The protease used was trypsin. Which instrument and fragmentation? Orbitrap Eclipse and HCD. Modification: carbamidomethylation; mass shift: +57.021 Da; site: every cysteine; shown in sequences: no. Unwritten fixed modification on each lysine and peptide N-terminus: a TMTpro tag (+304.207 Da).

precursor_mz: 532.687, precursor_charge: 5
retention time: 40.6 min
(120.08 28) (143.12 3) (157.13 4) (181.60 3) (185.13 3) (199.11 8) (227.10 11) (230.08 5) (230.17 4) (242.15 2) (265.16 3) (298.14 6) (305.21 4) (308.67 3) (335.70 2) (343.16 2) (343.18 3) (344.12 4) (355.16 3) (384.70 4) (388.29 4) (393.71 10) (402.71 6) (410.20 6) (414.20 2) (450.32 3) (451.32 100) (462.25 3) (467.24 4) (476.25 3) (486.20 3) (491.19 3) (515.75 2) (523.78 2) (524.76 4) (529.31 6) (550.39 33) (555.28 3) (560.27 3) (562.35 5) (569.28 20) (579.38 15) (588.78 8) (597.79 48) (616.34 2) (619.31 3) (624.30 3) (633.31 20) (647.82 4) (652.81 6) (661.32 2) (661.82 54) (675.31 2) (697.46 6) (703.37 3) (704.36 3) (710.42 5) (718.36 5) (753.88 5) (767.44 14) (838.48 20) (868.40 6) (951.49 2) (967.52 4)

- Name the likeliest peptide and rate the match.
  {"SHSSTFDAGAGIALNDNFVK": "confident"}

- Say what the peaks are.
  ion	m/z
y1	451.32
y2	550.39
y3	697.46
b2	529.31
b2++	265.16
b3	616.34
b3++	308.67
b4	703.37
b5++	402.71
b6	951.49
b6++	476.25
b8++	569.28
b9++	597.79
b10++	633.31
b11++	661.82
b12++	718.36
b13++	753.88
b4-H2O++	343.18
b5-H2O++	393.71
b6-H2O++	467.24
b7-H2O++	524.76
b8-H2O++	560.27
b9-H2O++	588.78
b10-H2O++	624.30
b11-H2O++	652.81
internal-IA-CO	157.13
internal-IA	185.13
internal-ND	230.08
internal-AGI	242.15
internal-LND	343.16
internal-NDN	344.12
internal-ALND	414.20
internal-NDNF	491.19
Imm-F	120.08
tag ion	305.21

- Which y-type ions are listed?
  y1, y2 and y3.

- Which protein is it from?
  Glyceraldehyde-3-phosphate dehydrogenase (Gapdh, P16858), residues 288 to 307 (not unique: other genes encoding it, 3).

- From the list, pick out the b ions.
  b2, b3, b4, b5, b6, b8, b9, b10, b11, b12 and b13.